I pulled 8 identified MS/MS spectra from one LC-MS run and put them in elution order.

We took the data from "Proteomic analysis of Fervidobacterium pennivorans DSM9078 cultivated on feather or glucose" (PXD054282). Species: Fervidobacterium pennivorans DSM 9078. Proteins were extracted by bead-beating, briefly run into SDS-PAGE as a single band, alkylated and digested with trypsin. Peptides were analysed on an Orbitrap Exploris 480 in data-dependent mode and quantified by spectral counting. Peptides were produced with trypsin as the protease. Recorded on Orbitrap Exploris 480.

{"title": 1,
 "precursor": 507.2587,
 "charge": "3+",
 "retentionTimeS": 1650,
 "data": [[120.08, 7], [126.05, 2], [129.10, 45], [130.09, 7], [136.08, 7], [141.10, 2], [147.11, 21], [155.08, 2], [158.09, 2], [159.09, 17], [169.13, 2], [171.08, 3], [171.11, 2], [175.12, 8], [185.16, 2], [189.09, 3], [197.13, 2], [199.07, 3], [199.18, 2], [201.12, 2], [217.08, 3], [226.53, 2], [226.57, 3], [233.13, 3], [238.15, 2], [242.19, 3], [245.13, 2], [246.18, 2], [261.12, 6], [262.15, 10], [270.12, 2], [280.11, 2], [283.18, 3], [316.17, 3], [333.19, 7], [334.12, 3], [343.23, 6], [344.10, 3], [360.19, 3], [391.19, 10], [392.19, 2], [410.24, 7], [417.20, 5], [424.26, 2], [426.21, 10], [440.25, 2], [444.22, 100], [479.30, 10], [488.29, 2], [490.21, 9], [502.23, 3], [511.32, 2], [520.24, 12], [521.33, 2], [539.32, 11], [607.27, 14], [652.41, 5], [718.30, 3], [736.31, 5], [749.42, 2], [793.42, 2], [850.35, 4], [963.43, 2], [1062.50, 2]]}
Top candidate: ESLKVINESEESR, probability 0.99
Precursor mass error: +1.1 ppm
Organism: Fervidobacterium pennivorans
Order taken from the database: E1-S2, L3-K4
Assigned peaks:
158.09 y1-17
175.12 y1
189.09 a2
199.07 b2-18
217.08 b2
245.13 y2-17
262.15 y2
391.19 y3
440.25 b4-18
502.23 y4-18
520.24 y4
539.32 b5-18
607.27 y5
652.41 b6-18
718.30 y6-18
736.31 y6
850.35 y7
963.43 y8
1062.50 y9

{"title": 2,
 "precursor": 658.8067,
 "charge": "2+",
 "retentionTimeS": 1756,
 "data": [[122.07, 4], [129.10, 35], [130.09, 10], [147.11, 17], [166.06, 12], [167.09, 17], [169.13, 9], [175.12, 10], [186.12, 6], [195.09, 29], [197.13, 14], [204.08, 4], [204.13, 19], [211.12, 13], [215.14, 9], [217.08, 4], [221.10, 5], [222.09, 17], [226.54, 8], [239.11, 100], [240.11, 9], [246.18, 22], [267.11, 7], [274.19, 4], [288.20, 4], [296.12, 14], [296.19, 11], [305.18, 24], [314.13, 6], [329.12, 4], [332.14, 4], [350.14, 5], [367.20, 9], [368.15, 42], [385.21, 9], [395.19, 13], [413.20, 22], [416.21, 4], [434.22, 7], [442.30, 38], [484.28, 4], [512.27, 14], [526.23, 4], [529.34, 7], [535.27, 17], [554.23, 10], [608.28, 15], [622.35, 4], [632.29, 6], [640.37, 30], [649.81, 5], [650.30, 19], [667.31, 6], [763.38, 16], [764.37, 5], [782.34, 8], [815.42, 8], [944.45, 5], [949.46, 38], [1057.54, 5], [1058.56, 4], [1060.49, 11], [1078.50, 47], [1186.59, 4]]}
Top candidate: THEWIDTETGK, probability 0.99
Precursor mass error: -4.2 ppm
Organism: Fervidobacterium pennivorans
Order taken from the database: none
Assigned peaks:
129.10 y1-18
130.09 y1-17
147.11 y1
186.12 y2-18
204.13 y2
211.12 a2
217.08 int(DT)
221.10 b2-18
239.11 b2
267.11 int(HE)
305.18 y3
350.14 b3-18
368.15 b3
416.21 y4-18
434.22 y4
535.27 y5
554.23 b4
608.28 y10^2
632.29 y6-18
649.81 parent-18^2
650.30 y6
667.31 b5
763.38 y7
782.34 b6
949.46 y8
1060.49 y9-18
1078.50 y9

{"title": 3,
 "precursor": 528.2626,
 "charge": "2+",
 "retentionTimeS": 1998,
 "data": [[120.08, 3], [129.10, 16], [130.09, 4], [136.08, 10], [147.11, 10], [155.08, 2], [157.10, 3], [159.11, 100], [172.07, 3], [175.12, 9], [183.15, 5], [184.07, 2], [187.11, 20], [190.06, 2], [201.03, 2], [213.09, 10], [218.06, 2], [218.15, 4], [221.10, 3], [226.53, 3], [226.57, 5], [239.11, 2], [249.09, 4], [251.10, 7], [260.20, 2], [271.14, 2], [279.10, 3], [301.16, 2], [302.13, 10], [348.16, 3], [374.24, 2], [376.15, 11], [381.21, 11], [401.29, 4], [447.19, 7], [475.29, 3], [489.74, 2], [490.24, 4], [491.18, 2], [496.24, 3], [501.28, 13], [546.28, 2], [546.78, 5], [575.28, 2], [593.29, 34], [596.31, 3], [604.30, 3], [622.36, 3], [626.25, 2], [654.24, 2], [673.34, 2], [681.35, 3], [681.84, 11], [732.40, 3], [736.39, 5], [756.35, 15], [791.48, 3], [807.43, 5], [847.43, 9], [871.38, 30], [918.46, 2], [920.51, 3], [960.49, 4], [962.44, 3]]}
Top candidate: M[Oxidation]TANFTNLK, probability 0.90
Precursor mass error: -1.0 ppm
Organism: Fervidobacterium pennivorans
Order taken from the database: M1-T2
Assigned peaks:
120.08 Imm-F
129.10 y1-18
130.09 y1-17
147.11 y1
221.10 a2
249.09 b2
260.20 y2
374.24 y3
475.29 y4
622.36 y5
736.39 y6
807.43 y7

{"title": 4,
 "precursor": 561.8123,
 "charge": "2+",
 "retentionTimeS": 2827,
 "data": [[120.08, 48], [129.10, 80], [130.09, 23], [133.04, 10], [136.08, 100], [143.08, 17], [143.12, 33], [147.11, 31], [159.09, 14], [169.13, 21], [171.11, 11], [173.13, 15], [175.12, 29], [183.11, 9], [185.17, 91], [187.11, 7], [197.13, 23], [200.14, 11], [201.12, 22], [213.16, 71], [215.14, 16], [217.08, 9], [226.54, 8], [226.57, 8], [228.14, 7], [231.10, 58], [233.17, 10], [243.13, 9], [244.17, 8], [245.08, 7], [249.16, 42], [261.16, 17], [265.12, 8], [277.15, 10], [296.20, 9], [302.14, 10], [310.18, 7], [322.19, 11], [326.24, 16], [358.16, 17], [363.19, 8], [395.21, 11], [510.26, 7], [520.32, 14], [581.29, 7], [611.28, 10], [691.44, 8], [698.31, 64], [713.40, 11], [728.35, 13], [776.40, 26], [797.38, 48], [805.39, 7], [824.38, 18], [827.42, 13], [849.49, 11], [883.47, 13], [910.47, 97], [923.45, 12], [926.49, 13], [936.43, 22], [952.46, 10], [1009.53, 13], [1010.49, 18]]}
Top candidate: IVLVSSEGYR, probability 0.99
Precursor mass error: +1.8 ppm
Organism: Fervidobacterium pennivorans
Order taken from the database: S6-E7, G8-Y9
Assigned peaks:
136.08 Imm-Y
175.12 y1
185.17 a2
213.16 b2
326.24 b3
395.21 y3
611.28 y5
698.31 y6
797.38 y7
910.47 y8
1009.53 y9

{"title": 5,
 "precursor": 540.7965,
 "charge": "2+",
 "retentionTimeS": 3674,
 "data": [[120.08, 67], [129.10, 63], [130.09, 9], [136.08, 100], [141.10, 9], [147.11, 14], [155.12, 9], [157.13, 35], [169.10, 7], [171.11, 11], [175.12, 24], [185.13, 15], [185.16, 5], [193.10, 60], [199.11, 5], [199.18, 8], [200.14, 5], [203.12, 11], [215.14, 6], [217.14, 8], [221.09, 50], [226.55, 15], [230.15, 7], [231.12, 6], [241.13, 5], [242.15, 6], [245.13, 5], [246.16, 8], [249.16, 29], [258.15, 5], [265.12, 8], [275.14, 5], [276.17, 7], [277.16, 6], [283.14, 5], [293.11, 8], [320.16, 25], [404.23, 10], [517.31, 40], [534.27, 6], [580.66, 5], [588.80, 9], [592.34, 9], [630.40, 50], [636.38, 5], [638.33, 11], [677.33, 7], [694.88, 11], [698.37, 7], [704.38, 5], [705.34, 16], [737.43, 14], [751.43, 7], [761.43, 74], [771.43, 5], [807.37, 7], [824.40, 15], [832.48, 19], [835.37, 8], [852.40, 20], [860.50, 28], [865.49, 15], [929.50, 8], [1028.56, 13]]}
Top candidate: GYVMILQTR, probability 0.99
Precursor mass error: -1.2 ppm
Organism: Fervidobacterium pennivorans
Order taken from the database: G1-Y2
Assigned peaks:
136.08 Imm-Y
175.12 y1
193.10 a2
203.12 int(VM-28)
217.14 int(MI-28)
221.09 b2
231.12 int(VM)
242.15 int(LQ)
245.13 int(MI)
258.15 y2-18
276.17 y2
320.16 b3
404.23 y3
517.31 y4
630.40 y5
761.43 y6
860.50 y7

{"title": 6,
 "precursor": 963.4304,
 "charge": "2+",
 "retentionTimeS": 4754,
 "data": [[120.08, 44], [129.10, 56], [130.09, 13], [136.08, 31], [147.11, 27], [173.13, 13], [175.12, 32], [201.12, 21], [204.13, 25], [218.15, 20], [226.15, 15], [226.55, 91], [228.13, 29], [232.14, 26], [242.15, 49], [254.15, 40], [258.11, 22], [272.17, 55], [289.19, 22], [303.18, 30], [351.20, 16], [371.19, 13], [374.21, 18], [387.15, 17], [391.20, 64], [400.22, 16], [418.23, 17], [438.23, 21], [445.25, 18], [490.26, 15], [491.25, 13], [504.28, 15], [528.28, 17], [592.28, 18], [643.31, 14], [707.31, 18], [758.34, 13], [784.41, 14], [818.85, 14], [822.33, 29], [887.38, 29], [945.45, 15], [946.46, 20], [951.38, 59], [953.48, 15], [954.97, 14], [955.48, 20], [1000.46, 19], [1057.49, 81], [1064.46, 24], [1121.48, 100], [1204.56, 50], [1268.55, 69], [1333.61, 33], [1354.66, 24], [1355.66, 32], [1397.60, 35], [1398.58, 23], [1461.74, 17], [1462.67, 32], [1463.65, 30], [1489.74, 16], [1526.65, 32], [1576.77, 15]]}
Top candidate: ASLQEEFGLEDDM[Oxidation]AAAGR, probability 0.99
Precursor mass error: -0.5 ppm
Organism: Fervidobacterium pennivorans
Order taken from the database: A1-Q4
Assigned peaks:
120.08 Imm-F
175.12 y1
232.14 y2
254.15 b3-18
303.18 y3
371.19 int(LQE)
374.21 y4
387.15 int(QEE)
400.22 b4
445.25 y5
528.28 y6-64
592.28 y6
643.31 y7-64
707.31 y7
758.34 y8-64
818.85 y15-18^2
822.33 y8
887.38 y9-64
951.38 y9
1000.46 y10-64
1057.49 y11-64
1064.46 y10
1121.48 y11
1204.56 y12-64
1268.55 y12
1333.61 y13-64
1397.60 y13
1526.65 y14

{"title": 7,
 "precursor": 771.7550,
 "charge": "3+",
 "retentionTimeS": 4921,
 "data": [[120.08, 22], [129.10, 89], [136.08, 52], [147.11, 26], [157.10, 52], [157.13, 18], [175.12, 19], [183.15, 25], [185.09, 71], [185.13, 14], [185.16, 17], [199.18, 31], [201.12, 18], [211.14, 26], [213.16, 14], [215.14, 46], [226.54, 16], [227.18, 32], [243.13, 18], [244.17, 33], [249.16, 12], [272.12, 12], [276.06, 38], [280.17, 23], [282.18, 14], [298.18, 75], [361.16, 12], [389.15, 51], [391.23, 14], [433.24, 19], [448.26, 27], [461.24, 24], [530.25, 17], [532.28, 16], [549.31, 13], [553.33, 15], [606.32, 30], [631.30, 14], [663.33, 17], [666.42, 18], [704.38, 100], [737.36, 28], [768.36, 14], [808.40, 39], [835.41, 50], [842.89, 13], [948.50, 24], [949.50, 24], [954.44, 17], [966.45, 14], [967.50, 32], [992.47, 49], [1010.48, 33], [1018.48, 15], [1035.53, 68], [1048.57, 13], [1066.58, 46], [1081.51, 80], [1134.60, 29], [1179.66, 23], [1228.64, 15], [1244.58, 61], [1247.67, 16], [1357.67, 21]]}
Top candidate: EIGVDPKDIVLVSIMPC[Carbamidomethyl]TAKK, probability 0.90
Precursor mass error: -2.2 ppm
Organism: Fervidobacterium pennivorans
Order taken from the database: E1-I2, G3-V10, P16-K20
Assigned peaks:
129.10 y1-18
147.11 y1
215.14 a2
243.13 b2
272.12 int(GVD)
553.33 int(PKDIV)
666.42 int(PKDIVL)
704.38 y6
835.41 y7
948.50 y8
949.50 b9-18
1035.53 y9
1048.57 b10-18
1066.58 b10
1134.60 y10
1179.66 b11
Looks chimeric with: SPLYAWAM[Oxidation]GTGPFK, 2+, precursor 771.38. Ions: b2 185.09, b3 298.18, y3 391.23, y4 448.26, b4 461.24, b5 532.28, y6 606.32, y9 1010.48, y10 1081.51, y11 1244.58, y12 1357.67

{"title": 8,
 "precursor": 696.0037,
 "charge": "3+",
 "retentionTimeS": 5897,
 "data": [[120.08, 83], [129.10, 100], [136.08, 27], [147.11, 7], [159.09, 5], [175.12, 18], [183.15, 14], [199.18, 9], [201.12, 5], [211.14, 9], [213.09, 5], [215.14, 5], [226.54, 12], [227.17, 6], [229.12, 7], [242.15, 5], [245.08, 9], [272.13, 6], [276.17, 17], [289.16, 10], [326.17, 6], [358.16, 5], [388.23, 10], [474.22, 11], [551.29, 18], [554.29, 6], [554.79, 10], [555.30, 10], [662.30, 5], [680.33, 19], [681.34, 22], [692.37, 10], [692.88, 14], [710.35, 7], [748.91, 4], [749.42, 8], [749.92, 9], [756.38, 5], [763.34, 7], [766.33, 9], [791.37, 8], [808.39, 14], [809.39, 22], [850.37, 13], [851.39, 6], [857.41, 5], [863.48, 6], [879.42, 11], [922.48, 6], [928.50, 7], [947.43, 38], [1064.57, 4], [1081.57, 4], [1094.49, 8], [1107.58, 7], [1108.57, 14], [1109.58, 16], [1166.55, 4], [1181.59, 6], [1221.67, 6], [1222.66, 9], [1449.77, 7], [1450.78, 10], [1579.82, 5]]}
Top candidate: FGGEEFVLLFPSTGEEEAK, probability 0.90
Precursor mass error: -2.4 ppm
Organism: Fervidobacterium pennivorans
Order taken from the database: F1-V7, G14-A18
Assigned peaks:
120.08 Imm-F
129.10 y1-18
147.11 y1
201.12 y2-17
474.22 y9^2
662.30 y6
763.34 y7
766.33 b7
850.37 y8
879.42 b8
947.43 y9
1094.49 y10